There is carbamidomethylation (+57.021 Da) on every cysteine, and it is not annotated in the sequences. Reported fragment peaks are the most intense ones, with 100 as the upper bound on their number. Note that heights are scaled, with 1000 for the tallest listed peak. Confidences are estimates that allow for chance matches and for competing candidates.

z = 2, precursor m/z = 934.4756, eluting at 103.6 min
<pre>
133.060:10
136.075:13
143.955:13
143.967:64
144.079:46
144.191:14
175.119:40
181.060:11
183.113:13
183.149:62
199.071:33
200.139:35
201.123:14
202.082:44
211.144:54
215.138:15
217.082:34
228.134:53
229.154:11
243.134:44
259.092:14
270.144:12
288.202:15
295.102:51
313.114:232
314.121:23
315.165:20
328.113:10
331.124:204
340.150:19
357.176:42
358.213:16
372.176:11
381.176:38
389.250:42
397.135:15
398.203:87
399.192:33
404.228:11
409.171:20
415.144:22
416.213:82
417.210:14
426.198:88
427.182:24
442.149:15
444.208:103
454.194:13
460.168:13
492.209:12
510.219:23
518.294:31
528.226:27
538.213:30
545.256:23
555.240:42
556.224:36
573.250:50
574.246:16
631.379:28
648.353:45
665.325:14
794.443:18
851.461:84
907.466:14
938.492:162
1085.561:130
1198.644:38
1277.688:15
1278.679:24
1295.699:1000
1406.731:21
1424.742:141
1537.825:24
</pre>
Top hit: ESNLEPLFSGYIETLR (0.99)
Modified residues: none; Chemical formula: C84H130N20O28; Monoisotopic mass: 1866.9363 Da; Intensity explained: 81%; Cleavages seen: 14 of 15; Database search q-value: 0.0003; Protein match: Keratin, type II cuticular Hb5 (KRT85, P78386); Observed mass: 1866.937 Da; Termini: one end was not made by the enzyme
Peak identities:
175.119	y1
288.202	y2
389.250	y3
518.294	y4
631.379	y5
794.443	y6
851.461	y7
938.492	y8
1085.561	y9
1198.644	y10
1295.699	y11
648.353	y11++
1424.742	y12
1537.825	y13
217.082	b2
331.124	b3
444.208	b4
573.250	b5
1277.688	y11-H2O
1278.679	y11-NH3
1406.731	y12-H2O
199.071	b2-H2O
313.114	b3-H2O
426.198	b4-H2O
427.182	b4-NH3
555.240	b5-H2O
556.224	b5-NH3
416.213	a4
545.256	a5
183.149	int. PL-CO
200.139	int. NL-CO
202.082	int. SN
211.144	int. PL
215.138	int. TL
228.134	int. NL
243.134	int. LE
315.165	int. SNL
357.176	int. NLE
358.213	int. PLF
665.325	int. PLFSGY
136.075	imm Y

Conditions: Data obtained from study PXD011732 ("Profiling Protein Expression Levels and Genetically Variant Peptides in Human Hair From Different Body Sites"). The sample comes from Homo sapiens. Enzymatic digestion was performed using trypsin. Spectra were recorded on Q Exactive using HCD fragmentation.